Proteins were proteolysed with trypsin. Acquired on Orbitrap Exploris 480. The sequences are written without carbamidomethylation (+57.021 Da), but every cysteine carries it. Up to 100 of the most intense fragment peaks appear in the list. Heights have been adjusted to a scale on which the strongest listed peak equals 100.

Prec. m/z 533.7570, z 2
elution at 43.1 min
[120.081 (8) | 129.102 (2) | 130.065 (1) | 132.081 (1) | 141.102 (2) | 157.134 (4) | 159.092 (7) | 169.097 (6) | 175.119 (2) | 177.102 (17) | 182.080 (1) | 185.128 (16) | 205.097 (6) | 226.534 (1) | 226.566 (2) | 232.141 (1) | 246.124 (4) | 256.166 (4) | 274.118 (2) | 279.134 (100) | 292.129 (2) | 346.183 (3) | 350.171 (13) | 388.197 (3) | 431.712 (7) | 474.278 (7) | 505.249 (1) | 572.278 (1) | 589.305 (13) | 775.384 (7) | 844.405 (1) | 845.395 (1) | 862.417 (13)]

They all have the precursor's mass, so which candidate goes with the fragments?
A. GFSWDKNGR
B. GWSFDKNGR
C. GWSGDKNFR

Option A, GFSWDKNGR.

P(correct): 0.99
Ions assigned: a2 177.102 | y7 862.417 | y5 589.305 | F immonium 120.081 | y4 474.278 | y7²⁺ 431.712 | W immonium 159.092 | y6 775.384 | b2 205.097 | y6²⁺ 388.197 | y3 346.183 | b3-H2O 274.118 | b3 292.129 | y1 175.119 | y8²⁺ 505.249 | y7-NH3 845.395 | y2 232.141 | y5-NH3 572.278 | y7-H2O 844.405